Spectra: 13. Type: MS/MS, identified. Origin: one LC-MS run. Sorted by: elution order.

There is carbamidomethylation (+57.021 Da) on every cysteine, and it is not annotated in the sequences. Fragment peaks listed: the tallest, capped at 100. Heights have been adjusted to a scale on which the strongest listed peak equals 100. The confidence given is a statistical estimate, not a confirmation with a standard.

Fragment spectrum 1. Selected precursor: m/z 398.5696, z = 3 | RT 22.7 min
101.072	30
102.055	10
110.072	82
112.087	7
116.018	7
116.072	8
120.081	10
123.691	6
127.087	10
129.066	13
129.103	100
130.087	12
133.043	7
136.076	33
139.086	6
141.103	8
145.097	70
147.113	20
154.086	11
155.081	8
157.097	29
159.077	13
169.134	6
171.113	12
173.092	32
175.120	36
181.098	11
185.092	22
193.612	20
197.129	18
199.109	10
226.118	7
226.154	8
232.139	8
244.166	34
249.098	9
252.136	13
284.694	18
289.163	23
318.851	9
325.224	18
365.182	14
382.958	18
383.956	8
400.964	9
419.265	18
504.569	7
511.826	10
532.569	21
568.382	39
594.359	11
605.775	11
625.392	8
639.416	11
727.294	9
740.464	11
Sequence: TAPSPTAPVKPK
Certainty: 98%
Modified residues: none
Fragment annotation: y1 at 147.113; y2 at 244.166; y5 at 568.382; y5^2+ at 284.694; y6 at 639.416; y7 at 740.464; y8^2+ at 419.265; b2 at 173.092; y1-H2O at 129.103; y1-NH3 at 130.087; y2-H2O at 226.154; b2-H2O at 155.081; b3-H2O at 252.136; a2 at 145.097; internal PVK at 325.224; internal PTAPVK at 594.359

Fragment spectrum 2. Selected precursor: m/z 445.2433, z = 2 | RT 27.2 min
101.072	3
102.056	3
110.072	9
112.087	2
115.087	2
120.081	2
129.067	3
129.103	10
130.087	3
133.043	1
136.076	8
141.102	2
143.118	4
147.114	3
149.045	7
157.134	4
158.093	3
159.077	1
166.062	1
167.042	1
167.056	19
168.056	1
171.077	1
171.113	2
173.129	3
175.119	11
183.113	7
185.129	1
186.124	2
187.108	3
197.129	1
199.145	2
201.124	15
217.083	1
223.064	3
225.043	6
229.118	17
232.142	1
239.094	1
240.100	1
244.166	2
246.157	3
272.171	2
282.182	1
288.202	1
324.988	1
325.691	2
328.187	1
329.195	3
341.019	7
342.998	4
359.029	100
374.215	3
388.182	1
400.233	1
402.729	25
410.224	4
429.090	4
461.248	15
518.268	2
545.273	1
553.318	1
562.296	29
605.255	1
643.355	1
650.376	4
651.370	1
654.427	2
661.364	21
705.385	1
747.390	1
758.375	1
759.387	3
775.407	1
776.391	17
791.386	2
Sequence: LDVTSQAR
Certainty: 99%
Modified residues: none
Fragment annotation: y1 at 175.119; y2 at 246.157; y3 at 374.215; y4 at 461.248; y5 at 562.296; y6 at 661.364; y7 at 776.391; b2 at 229.118; b3 at 328.187; y1-NH3 at 158.093; y5-NH3 at 545.273; y6-H2O at 643.355; y7-H2O at 758.375; a2 at 201.124; internal TSQA at 388.182; immonium Q at 101.072; immonium R-NH3 at 112.087

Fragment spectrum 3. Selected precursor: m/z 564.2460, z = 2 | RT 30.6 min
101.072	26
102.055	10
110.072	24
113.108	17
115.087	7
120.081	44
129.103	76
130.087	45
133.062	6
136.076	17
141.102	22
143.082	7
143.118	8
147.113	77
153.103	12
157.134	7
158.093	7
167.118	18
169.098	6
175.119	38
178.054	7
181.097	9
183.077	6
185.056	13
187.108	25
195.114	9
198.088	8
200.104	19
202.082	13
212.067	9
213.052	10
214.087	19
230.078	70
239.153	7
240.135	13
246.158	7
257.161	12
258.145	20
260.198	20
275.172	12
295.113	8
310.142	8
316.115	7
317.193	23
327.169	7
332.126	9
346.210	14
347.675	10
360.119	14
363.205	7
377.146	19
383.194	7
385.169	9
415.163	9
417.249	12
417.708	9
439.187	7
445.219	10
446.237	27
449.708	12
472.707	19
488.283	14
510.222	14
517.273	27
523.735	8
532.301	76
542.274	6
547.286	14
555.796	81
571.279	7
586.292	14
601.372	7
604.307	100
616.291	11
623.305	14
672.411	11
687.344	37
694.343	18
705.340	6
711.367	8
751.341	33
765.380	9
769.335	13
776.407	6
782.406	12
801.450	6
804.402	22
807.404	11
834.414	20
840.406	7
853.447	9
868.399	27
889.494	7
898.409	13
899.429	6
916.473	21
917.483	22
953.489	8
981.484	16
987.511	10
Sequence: DNFM(+15.99)SAEAAR
Certainty: 99%
Modified residues: oxidation on M4
Fragment annotation: y1 at 175.119; y2 at 246.158; y3 at 317.193; y4 at 446.237; y5 at 517.273; y6 at 604.307; y7 at 751.341; y8 at 898.409; y8^2+ at 449.708; b2 at 230.078; b3 at 377.146; y1-NH3 at 158.093; y6-H2O at 586.292; y7-CH4SO at 687.344; y8-CH4SO at 834.414; y8-CH4SO^2+ at 417.708; b2-H2O at 212.067; b2-NH3 at 213.052; b3-NH3 at 360.119; a2 at 202.082; immonium E at 102.055; immonium F at 120.081

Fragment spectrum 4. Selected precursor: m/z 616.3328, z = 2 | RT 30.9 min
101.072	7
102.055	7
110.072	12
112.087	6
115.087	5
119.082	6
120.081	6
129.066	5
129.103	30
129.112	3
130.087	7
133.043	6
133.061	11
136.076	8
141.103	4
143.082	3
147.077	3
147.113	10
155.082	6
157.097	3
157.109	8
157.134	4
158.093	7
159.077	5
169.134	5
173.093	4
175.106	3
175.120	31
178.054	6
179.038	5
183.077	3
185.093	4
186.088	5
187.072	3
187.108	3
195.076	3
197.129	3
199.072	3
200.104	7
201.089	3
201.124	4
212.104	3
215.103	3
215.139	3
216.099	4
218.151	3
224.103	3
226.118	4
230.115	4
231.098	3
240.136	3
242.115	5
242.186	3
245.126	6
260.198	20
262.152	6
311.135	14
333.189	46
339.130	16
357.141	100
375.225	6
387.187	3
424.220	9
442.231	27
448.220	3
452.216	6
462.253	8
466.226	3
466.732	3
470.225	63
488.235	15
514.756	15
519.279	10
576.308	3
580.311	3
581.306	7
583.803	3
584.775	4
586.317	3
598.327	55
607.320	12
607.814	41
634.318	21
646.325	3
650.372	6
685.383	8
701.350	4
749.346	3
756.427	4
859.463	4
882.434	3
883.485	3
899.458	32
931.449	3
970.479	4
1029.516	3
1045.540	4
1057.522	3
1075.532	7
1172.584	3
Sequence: RGGVIDSVDASR
Certainty: 90%
Modified residues: none
Fragment annotation: y1 at 175.120; y2 at 262.152; y3 at 333.189; y4 at 448.220; y6 at 634.318; y7 at 749.346; y11 at 1075.532; b6 at 598.327; b9 at 899.458; b10 at 970.479; b11 at 1057.522; y1-H2O at 157.109; y1-NH3 at 158.093; y2-NH3 at 245.126; b6-H2O at 580.311; b6-NH3 at 581.306; b9-NH3 at 882.434; a1 at 129.112; parent-H2O^2+ at 607.320; parent-NH3^2+ at 607.814; immonium R-NH3 at 112.087

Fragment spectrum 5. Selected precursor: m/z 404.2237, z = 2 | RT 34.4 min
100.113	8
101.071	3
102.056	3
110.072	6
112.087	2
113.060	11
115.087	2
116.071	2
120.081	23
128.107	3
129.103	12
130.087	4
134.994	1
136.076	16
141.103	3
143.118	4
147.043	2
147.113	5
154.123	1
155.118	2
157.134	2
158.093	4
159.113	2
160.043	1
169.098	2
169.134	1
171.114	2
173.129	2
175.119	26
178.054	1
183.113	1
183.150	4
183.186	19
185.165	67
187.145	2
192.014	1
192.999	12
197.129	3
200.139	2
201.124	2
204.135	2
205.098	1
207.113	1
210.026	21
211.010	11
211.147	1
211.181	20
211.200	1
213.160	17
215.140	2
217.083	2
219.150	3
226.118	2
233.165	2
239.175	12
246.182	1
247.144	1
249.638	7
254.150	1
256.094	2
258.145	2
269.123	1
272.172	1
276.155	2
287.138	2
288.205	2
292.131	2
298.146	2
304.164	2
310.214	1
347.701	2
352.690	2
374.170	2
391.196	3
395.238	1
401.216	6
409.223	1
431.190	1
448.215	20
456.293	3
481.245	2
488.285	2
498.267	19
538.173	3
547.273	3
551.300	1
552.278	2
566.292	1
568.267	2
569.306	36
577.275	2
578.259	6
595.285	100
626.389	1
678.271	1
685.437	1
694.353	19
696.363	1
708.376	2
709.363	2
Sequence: IVFGSER
Certainty: 99%
Modified residues: none
Fragment annotation: y1 at 175.119; y2 at 304.164; y3 at 391.196; y4 at 448.215; y5 at 595.285; y5^2+ at 298.146; y6 at 694.353; b2 at 213.160; y1-NH3 at 158.093; y2-NH3 at 287.138; y3-NH3 at 374.170; y4-NH3 at 431.190; y5-H2O at 577.275; y5-NH3 at 578.259; a2 at 185.165; internal FG at 205.098; internal SE at 217.083; internal VF-CO at 219.150; internal VF at 247.144; internal FGS at 292.131; immonium E at 102.056; immonium R-NH3 at 112.087; immonium F at 120.081

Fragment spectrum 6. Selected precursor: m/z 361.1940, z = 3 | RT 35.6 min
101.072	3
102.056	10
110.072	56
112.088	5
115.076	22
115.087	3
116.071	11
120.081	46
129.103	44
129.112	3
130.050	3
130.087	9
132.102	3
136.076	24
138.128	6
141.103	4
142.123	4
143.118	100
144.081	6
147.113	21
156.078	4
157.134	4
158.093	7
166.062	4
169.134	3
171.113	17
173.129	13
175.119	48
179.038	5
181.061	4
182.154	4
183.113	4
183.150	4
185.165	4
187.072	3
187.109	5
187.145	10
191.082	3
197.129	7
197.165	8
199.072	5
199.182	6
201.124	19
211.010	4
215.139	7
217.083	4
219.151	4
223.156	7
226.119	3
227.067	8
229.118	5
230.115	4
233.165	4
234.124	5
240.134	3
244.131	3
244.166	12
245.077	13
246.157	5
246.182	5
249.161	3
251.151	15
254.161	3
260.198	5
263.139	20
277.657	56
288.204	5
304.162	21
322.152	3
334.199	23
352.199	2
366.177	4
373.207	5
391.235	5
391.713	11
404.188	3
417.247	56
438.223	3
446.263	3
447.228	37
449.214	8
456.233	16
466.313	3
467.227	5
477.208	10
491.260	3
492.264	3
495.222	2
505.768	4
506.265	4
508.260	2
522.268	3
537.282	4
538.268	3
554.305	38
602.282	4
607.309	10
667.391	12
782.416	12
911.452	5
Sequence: AVEDLHLER
Certainty: 99%
Modified residues: none
Fragment annotation: y1 at 175.119; y2 at 304.162; y3 at 417.247; y4 at 554.305; y4^2+ at 277.657; y5 at 667.391; y5^2+ at 334.199; y6 at 782.416; y6^2+ at 391.713; y7 at 911.452; y7^2+ at 456.233; y8^2+ at 505.768; b2 at 171.113; y1-NH3 at 158.093; y4-NH3 at 537.282; y7-H2O^2+ at 447.228; a2 at 143.118; internal VE-CO at 201.124; internal ED-CO at 217.083; internal LH-CO at 223.156; internal ED-H2O at 227.067; internal VE at 229.118; internal ED at 245.077; internal LH at 251.151; internal DLH at 366.177; internal EDLH at 495.222; immonium E at 102.056; immonium H at 110.072; immonium R-NH3 at 112.088; immonium R at 129.112; y8^2+ isotope at 506.265

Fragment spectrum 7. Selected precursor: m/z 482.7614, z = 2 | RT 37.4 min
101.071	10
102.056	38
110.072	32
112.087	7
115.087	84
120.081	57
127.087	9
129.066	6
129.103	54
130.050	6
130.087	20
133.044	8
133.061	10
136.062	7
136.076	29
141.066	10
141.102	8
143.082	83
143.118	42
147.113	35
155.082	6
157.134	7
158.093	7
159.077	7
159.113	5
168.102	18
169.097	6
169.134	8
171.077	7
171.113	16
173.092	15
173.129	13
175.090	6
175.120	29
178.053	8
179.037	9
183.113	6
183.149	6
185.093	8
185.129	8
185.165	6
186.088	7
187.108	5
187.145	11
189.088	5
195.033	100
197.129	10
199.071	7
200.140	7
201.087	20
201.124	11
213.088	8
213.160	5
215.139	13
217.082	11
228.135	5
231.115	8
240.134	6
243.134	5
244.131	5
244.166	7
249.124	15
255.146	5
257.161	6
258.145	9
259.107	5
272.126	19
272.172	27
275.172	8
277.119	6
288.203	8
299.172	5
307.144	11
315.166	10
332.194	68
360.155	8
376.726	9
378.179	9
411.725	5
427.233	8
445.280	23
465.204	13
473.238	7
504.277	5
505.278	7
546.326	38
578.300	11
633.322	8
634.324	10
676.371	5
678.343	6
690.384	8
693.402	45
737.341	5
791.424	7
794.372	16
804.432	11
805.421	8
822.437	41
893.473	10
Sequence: AAEFTIGQK
Certainty: 99%
Modified residues: none
Fragment annotation: y1 at 147.113; y2 at 275.172; y3 at 332.194; y4 at 445.280; y5 at 546.326; y6 at 693.402; y7 at 822.437; y7^2+ at 411.725; y8 at 893.473; b2 at 143.082; b3 at 272.126; b6 at 633.322; y1-H2O at 129.103; y1-NH3 at 130.087; y2-H2O at 257.161; y2-NH3 at 258.145; y3-NH3 at 315.166; y6-NH3 at 676.371; y7-H2O at 804.432; y7-NH3 at 805.421; a2 at 115.087; a3 at 244.131; internal IGQ at 299.172; immonium Q at 101.071; immonium E at 102.056; immonium F at 120.081

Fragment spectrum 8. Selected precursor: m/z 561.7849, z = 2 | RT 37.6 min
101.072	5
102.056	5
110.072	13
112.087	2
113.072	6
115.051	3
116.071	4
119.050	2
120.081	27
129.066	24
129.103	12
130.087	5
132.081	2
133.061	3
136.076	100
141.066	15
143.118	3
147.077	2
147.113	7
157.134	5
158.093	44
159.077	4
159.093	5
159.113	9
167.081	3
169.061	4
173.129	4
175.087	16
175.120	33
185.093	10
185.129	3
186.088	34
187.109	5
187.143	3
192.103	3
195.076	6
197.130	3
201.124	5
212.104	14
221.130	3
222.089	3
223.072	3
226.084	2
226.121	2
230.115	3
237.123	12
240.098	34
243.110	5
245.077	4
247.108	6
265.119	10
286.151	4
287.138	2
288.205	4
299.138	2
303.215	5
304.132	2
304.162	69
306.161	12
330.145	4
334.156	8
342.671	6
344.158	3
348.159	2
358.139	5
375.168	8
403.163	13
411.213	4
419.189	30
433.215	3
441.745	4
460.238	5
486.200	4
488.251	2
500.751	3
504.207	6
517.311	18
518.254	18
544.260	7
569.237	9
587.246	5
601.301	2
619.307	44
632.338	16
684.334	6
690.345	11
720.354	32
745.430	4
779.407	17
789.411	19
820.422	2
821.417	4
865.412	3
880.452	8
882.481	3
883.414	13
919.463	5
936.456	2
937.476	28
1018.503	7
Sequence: NAGTFDTQIR
Certainty: 99%
Modified residues: none
Fragment annotation: y1 at 175.120; y2 at 288.205; y4 at 517.311; y5 at 632.338; y6 at 779.407; y7 at 880.452; y8 at 937.476; b2 at 186.088; b3 at 243.110; b4 at 344.158; y8-H2O at 919.463; y8-H2O^2+ at 460.238; b2-NH3 at 169.061; b3-NH3 at 226.084; a2 at 158.093; internal AGT-H2O at 212.104; internal AGT at 230.115; immonium Q at 101.072; immonium R-NH3 at 112.087; immonium F at 120.081

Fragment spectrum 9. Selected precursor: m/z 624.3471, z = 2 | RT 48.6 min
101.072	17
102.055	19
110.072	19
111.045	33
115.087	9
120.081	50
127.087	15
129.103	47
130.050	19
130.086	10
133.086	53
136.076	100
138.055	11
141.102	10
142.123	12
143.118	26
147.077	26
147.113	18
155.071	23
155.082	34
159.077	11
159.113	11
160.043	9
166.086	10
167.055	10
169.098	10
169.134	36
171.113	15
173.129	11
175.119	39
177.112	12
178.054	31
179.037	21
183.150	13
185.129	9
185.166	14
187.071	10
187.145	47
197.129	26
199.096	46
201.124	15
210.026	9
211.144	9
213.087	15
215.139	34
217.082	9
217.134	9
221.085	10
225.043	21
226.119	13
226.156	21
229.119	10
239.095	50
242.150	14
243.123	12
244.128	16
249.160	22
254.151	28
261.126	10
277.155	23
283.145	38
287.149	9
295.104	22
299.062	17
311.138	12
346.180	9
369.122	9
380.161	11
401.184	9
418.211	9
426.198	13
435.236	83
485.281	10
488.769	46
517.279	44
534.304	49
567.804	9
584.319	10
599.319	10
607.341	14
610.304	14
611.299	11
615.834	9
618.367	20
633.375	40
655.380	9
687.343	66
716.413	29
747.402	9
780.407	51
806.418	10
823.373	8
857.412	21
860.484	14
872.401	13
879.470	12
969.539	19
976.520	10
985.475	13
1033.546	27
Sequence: LTGPVM(+15.99)VVPYR
Certainty: 99%
Modified residues: oxidation on M6
Fragment annotation: y1 at 175.119; y3 at 435.236; y4 at 534.304; y5 at 633.375; y6 at 780.407; y7 at 879.470; y8 at 976.520; y8^2+ at 488.769; y9 at 1033.546; y9^2+ at 517.279; y10^2+ at 567.804; b2 at 215.139; y3-NH3 at 418.211; y6-CH4SO at 716.413; y9-CH4SO^2+ at 485.281; b2-H2O at 197.129; b3-H2O at 254.151; a2 at 187.145; parent-NH3^2+ at 615.834; internal VM(+15.99)V at 346.180; internal GPVM(+15.99) at 401.184; immonium Y at 136.076

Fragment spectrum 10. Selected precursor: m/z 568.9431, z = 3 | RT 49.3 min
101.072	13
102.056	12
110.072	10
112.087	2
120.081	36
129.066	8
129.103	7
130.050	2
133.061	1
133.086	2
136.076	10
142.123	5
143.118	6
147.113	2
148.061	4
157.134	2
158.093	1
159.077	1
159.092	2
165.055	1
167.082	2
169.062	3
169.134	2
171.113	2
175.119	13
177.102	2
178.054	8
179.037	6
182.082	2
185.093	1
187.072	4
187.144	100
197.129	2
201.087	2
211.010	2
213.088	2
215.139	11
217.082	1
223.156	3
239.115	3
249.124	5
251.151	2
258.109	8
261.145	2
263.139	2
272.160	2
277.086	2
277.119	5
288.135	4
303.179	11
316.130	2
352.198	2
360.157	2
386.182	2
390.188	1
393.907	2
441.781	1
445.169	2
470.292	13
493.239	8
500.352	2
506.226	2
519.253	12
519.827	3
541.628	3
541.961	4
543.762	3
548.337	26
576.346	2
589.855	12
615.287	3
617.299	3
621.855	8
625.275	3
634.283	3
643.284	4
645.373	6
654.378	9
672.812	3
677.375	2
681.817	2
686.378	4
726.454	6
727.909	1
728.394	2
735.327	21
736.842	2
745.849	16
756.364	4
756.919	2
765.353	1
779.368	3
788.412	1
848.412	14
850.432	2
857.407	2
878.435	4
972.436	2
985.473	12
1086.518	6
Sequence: TIGAEFTHITDSEQR
Certainty: 90%
Modified residues: none
Fragment annotation: y1 at 175.119; y2 at 303.179; y4 at 519.253; y5 at 634.283; y6 at 735.327; y7 at 848.412; y8 at 985.473; y8^2+ at 493.239; y9 at 1086.518; y9^2+ at 543.762; y10^2+ at 617.299; y11^2+ at 681.817; y13^2+ at 745.849; b2 at 215.139; b3 at 272.160; y1-NH3 at 158.093; y11-H2O^2+ at 672.812; y13-H2O^2+ at 736.842; b2-H2O at 197.129; a2 at 187.144; internal GA at 129.066; internal IG-CO at 143.118; internal IG at 171.113; internal AE at 201.087; internal TD at 217.082; internal HI-CO at 223.156; internal TH at 239.115; internal FT at 249.124; internal HI at 251.151; internal EQ at 258.109; internal EF at 277.119; internal THI at 352.198; internal FTH at 386.182; immonium Q at 101.072; immonium E at 102.056; immonium H at 110.072; immonium R-NH3 at 112.087; immonium F at 120.081

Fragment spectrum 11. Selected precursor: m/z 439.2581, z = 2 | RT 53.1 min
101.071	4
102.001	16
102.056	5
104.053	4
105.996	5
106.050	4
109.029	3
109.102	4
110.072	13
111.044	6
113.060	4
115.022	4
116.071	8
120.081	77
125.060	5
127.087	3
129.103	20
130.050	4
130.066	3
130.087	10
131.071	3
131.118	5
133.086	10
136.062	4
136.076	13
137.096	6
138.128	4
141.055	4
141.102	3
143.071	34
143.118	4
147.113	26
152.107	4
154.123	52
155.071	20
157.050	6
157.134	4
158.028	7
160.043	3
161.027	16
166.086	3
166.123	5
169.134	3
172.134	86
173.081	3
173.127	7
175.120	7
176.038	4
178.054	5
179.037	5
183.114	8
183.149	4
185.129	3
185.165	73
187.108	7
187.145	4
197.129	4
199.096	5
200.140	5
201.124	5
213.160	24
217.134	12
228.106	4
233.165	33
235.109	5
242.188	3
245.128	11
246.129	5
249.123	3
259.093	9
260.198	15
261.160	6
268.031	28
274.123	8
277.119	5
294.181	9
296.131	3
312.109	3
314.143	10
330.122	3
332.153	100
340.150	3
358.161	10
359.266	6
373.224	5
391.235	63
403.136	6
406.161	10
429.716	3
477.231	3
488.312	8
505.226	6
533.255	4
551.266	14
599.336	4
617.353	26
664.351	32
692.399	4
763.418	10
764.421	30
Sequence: LFEEVLK
Certainty: 99%
Modified residues: none
Fragment annotation: y1 at 147.113; y2 at 260.198; y3 at 359.266; y4 at 488.312; y5 at 617.353; y6 at 764.421; b2 at 261.160; y1-H2O at 129.103; y1-NH3 at 130.087; y2-H2O at 242.188; y5-H2O at 599.336; a2 at 233.165; immonium E at 102.056; immonium F at 120.081

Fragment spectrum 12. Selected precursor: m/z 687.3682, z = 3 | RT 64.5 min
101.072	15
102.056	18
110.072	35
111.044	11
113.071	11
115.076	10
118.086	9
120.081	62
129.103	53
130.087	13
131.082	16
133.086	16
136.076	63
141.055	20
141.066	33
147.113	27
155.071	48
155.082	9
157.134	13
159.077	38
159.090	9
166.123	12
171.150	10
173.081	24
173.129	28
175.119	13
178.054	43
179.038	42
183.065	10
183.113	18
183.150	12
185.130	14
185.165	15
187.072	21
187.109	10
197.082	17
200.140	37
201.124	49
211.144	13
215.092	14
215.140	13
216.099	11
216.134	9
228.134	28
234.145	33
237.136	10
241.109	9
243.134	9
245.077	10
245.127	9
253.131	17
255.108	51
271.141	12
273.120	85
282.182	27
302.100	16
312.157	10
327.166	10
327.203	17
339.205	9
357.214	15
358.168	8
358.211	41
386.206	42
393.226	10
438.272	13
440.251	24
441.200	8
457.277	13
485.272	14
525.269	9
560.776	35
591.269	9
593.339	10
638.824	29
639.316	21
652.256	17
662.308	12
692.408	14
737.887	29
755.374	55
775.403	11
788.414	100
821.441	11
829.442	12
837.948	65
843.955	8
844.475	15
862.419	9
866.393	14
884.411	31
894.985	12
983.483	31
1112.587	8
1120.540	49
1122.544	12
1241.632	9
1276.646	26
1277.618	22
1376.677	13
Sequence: GTNLVTVVGVHVEPFGGYSK
Certainty: 99%
Modified residues: none
Fragment annotation: y1 at 147.113; y2 at 234.145; y7 at 755.374; y8 at 884.411; y9 at 983.483; y10 at 1120.540; y10^2+ at 560.776; y12^2+ at 638.824; y14^2+ at 737.887; y15^2+ at 788.414; y16^2+ at 837.948; b2 at 159.077; b3 at 273.120; b4 at 386.206; b5 at 485.272; y1-H2O at 129.103; y1-NH3 at 130.087; y2-H2O at 216.134; b2-H2O at 141.066; b3-H2O at 255.108; a2 at 131.082; a3 at 245.127; a4 at 358.211; a5 at 457.277; internal VT-CO at 173.129; internal VT-H2O at 183.113; internal NL-CO at 200.140; internal VT at 201.124; internal TN at 216.099; internal NL at 228.134; internal VH at 237.136; internal NLV at 327.203; internal TVVG at 357.214; internal VGVH at 393.226; immonium E at 102.056; immonium H at 110.072; immonium F at 120.081; immonium Y at 136.076

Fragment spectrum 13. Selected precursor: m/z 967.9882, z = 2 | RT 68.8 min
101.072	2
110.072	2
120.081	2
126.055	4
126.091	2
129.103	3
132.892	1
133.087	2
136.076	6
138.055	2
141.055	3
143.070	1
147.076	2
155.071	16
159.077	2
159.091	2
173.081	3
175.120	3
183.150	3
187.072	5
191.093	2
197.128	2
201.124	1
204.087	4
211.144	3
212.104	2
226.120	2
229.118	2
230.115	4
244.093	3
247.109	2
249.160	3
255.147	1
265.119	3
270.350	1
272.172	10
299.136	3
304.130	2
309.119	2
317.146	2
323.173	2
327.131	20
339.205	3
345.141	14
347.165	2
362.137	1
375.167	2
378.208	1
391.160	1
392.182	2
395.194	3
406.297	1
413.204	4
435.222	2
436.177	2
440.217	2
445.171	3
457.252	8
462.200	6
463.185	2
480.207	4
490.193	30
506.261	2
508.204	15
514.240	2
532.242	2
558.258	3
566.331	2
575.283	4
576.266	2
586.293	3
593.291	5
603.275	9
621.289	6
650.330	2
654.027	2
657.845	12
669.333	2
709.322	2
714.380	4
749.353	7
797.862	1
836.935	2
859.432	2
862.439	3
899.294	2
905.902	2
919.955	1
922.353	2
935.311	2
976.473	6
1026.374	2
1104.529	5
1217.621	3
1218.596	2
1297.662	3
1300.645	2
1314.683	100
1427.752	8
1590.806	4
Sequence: DAGTYIPLQNLYEGQPR
Certainty: 99%
Modified residues: none
Fragment annotation: y1 at 175.120; y2 at 272.172; y4 at 457.252; y5 at 586.293; y6 at 749.353; y7 at 862.439; y8 at 976.473; y9 at 1104.529; y10 at 1217.621; y11 at 1314.683; y11^2+ at 657.845; y12 at 1427.752; y12^2+ at 714.380; y13 at 1590.806; b2 at 187.072; b3 at 244.093; b4 at 345.141; b5 at 508.204; b6 at 621.289; y2-NH3 at 255.147; y4-NH3 at 440.217; y11-NH3 at 1297.662; b4-H2O at 327.131; b5-H2O at 490.193; b6-H2O at 603.275; a2 at 159.077; a4 at 317.146; a5 at 480.207; a6 at 593.291; internal IP-CO at 183.150; internal IP at 211.144; internal AGT-H2O at 212.104; internal QP at 226.120; internal AGT at 230.115; internal TY-H2O at 247.109; internal TY at 265.119; internal PLQ at 339.205; internal GTYI at 435.222; internal PLQNL at 566.331; immonium Q at 101.072; immonium Y at 136.076

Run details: Proteolysis was carried out with trypsin. MS instrument: Q Exactive | fragmentation: HCD.